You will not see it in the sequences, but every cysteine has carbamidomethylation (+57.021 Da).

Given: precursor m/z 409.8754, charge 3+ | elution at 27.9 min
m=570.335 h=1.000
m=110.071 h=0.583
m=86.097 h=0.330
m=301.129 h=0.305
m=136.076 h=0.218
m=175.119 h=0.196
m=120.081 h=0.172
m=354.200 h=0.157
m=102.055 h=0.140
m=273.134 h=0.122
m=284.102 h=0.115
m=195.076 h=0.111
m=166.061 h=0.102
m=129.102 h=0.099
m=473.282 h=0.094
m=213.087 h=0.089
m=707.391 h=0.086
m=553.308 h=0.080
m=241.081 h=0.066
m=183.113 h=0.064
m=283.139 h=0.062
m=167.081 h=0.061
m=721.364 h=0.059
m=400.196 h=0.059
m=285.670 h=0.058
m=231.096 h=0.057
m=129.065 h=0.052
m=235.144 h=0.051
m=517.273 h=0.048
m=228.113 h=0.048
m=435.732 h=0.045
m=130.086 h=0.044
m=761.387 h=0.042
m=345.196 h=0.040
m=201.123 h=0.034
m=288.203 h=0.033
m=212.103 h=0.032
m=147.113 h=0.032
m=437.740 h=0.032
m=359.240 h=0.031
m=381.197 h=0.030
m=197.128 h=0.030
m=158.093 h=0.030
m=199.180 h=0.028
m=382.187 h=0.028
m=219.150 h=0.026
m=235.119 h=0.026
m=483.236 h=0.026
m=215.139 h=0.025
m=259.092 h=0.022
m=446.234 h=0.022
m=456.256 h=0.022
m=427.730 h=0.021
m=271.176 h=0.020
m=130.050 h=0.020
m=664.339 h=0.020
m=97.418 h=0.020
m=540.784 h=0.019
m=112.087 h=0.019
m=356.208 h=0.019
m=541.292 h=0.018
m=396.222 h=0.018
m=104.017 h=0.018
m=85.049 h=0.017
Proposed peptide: EEVYHPNALR (confidence 0.99)
Elemental formula: C54H82N16O17 | Theoretical neutral mass: 1226.6044 Da | Intensity explained: 70% | Bond coverage: 8 of 9 | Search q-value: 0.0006 | Taxon: Arabidopsis thaliana | Precursor neutral mass: 1226.604 Da | Peptide ends: one end was not made by the enzyme | Order not shown by the fragments: none
Identified fragments: 175.119: y1 +R | 288.203: y2 +L | 359.240: y3 +A | 473.282: y4 +N | 570.335: y5 +P | 285.670: y5^2 | 707.391: y6 +H | 354.200: y6^2 | 435.732: y7^2 +Y | 259.092: b2 +EE | 158.093: y1-NH3 | 271.176: y2-NH3 | 456.256: y4-NH3 | 553.308: y5-NH3 | 540.784: y9-H2O^2 | 241.081: b2-H2O | 102.055: a1 | 231.096: a2 | 212.103: int(PN) | 235.119: int(HP) | 273.134: int(YH-CO) | 283.139: int(PNA) | 301.129: int(YH) | 396.222: int(PNAL) | 400.196: int(VYH) | 86.097: immonium L/I | 110.071: immonium H | 112.087: immonium R-NH3 | 136.076: immonium Y

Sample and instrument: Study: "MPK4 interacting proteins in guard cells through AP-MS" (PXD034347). Sample species: Arabidopsis thaliana. Recorded for this sample: treatment: bait: anti-FLAG immunoprecipitation; extract: anti-FLAG immunoprecipitate. Proteins were proteolysed with trypsin. Instrument and fragmentation method: Q Exactive, HCD.